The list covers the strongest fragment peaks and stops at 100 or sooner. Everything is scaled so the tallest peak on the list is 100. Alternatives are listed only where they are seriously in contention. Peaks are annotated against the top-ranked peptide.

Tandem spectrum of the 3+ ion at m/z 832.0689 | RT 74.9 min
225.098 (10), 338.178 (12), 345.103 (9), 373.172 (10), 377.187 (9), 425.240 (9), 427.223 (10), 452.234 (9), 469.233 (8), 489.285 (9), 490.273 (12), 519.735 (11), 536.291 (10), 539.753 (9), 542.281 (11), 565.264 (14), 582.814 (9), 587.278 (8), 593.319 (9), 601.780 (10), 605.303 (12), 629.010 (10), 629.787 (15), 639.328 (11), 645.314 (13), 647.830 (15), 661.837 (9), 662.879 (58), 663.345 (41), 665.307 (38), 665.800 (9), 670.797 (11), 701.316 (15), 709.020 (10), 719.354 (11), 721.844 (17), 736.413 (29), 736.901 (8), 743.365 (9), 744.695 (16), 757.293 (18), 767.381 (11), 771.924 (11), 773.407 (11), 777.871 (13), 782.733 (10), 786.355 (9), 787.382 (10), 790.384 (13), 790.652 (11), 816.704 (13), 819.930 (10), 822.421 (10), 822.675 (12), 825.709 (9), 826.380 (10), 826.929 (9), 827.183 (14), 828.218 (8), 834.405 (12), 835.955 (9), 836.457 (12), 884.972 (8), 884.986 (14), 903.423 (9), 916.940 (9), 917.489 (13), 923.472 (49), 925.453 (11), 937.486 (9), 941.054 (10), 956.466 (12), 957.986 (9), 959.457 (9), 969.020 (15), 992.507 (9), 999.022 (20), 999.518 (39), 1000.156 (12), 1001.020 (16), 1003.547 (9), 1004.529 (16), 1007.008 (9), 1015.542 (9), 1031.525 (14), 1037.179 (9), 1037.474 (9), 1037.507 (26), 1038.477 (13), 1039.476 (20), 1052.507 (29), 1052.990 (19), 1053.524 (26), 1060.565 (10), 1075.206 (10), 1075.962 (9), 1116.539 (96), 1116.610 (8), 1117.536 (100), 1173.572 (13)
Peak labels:
- 225.098: b(2)
- 338.178: b(3)
- 629.787: b(11)++
- 663.345: b(6)
- 665.307: b(12)++
- 721.844: b(13)++
- 777.871: y(14)-NH3++
- 903.423: b(16)++
- 923.472: b(8)
- 1038.477: b(9)
- 1052.507: y(9)
- 1116.539: b(20)++
Top hit: HSLPDLPYDYGALEPHINAQIM (very likely)
Mods: none
Molecular formula: C113H168N28O34S
Monoisotopic mass: 2493.1998 Da
Intensity explained: 22%
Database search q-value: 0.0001
Species: Homo sapiens

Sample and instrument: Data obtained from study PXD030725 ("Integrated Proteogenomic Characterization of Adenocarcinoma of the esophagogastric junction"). The biological material was derived from Homo sapiens. The sample: material: esophagogastric junction tissue. Digestion of the proteins employed trypsin. The peptides were measured on autoflex.